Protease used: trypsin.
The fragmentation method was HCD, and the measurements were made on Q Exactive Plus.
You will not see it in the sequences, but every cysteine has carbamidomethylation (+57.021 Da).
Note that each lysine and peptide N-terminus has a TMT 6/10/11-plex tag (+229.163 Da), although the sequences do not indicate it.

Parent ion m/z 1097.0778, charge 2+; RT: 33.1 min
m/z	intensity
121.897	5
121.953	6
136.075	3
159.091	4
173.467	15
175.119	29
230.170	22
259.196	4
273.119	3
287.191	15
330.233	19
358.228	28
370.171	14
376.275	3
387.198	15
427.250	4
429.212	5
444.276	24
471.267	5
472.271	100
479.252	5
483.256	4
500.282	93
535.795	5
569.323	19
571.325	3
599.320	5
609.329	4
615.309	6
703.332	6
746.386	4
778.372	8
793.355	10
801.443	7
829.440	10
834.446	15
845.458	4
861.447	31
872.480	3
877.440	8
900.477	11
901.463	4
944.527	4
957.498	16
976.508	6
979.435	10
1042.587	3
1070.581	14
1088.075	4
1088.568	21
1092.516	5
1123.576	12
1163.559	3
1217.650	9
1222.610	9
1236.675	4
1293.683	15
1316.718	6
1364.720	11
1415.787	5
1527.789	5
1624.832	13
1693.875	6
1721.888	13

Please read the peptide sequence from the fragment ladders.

Precursor record: m/z 1097.0778 | charge 2+ | neutral mass 2192.141 Da.

Reading the y ions from the C-terminus, with water plus a proton (19.018) as the start:
y1 175.119: +156.101 = R
y3 387.198: +212.079 = a gap consistent with D + P
y4 500.282: +113.084 = L/I
y5 615.309: +115.027 = D
y6 778.372: +163.063 = Y
y7 877.440: +99.068 = V
y8 976.508: +99.068 = V
y9 1123.576: +147.068 = F
y11 1293.683: +170.107 = a gap consistent with A + V, or G + L/I
y12 1364.720: +71.037 = A
y13 1527.789: +163.069 = Y
y14 1624.832: +97.043 = P
y15 1721.888: +97.056 = P
Step from the final y ion to the whole peptide (MH+): 471.26 = a gap consistent with N + Q, after taking off the terminal +229.16

b-ion series, N-terminus onward, starting at 1.007 (a proton):
b1 287.191: +286.184 = G with the terminal +229.16
b2 358.228: +71.037 = A
b3 472.271: +114.043 = N
b4 569.323: +97.052 = P
b6 829.440: +260.117 = a gap consistent with L/I + M(+15.99), or P + Y
b7 900.477: +71.037 = A
b8 957.498: +57.021 = G
b9 1070.581: +113.083 = L/I
b10 1217.650: +147.069 = F
b11 1316.718: +99.068 = V
b12 1415.787: +99.069 = V
b14 1693.875: +278.088 = a gap consistent with D + Y, or M + M(+15.99)

Reading, N- to C-terminus: GANPPYAGLFVVYDL(212.079 Da)R (unresolved stretches are given as masses). L stands for leucine or isoleucine, which have the same mass.

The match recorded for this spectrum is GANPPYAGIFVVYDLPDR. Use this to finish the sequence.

PD accounts for the 212.079 gap (calc. 212.080).
Whole peptide: calculated 2192.147 Da, measured 2192.141.

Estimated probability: 0.99
Annotation: 472.271 = b3; 500.282 = y4; 861.447 = y15 2+; 175.119 = y1; 358.228 = b2; 444.276 = a3; 230.170 = tag ion; 1088.568 = p-NH3 2+; 569.323 = b4; 330.233 = a2; 957.498 = b8; 1293.683 = y11; 387.198 = y3; 287.191 = b1; 370.171 = y3-NH3; 1070.581 = b9; 1624.832 = y14; 1721.888 = y15; 1123.576 = y9; 900.477 = b7; 1364.720 = y12; 829.440 = b6; 1217.650 = b10; 877.440 = y7; 778.372 = y6; 801.443 = a6; 976.508 = y8; 1316.718 = b11; 615.309 = y5; 1693.875 = b14; 1415.787 = b12; 1527.789 = y13; 599.320 = PPYAGI internal; 429.212 = PPYA internal; 483.256 = y4-NH3; 1088.075 = p-H2O 2+; 259.196 = a1; 273.119 = y2-NH3; 136.075 = imm. Y; 1042.587 = a9; 872.480 = a7